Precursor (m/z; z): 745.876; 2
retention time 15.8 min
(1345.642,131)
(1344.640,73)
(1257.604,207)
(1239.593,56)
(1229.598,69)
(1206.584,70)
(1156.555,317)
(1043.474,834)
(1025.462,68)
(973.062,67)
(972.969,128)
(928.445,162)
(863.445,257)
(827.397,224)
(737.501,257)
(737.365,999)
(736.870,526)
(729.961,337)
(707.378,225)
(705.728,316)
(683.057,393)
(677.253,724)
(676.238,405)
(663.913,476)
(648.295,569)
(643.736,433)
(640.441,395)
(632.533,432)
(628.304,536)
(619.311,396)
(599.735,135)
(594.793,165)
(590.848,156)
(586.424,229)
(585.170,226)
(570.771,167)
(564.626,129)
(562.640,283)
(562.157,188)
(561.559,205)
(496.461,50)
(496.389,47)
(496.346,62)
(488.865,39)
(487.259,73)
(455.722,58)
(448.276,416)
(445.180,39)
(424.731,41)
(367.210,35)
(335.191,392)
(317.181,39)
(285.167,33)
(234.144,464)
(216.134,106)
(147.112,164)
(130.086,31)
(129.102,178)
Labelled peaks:
* 129.102 = y1-H2O
* 130.086 = y1-NH3
* 147.112 = y1
* 216.134 = y2-H2O
* 234.144 = y2
* 285.167 = b2
* 317.181 = y3-H2O
* 335.191 = y3
* 367.210 = b3-NH3
* 448.276 = y4
* 455.722 = b8-H2O^2+
* 594.793 = y11-H2O^2+
* 628.304 = b5
* 736.870 = prec-H2O^2+
* 737.365 = prec-NH3^2+
* 827.397 = b7
* 863.445 = y8
* 928.445 = b8
* 1025.462 = b9-H2O
* 1043.474 = b9
* 1156.555 = b10
* 1206.584 = y11
* 1239.593 = b11-H2O
* 1257.604 = b11
* 1344.640 = b12
Best candidate: QRVEDAQTDLTSK (prob. 99%)
PTMs: none
Calculated monoisotopic mass: 1489.7372 Da
Share of listed intensity explained: 45%
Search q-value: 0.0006
Residues whose order the peaks leave open: Q1-R2, V3-D5, A6-Q7

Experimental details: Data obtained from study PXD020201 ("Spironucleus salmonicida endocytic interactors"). Sample source (organism): Spironucleus salmonicida. Sample conditions: extract: native anti-HA co-immunoprecipitation eluate. The peptides result from digestion with trypsin. MS instrument: Orbitrap Fusion Lumos.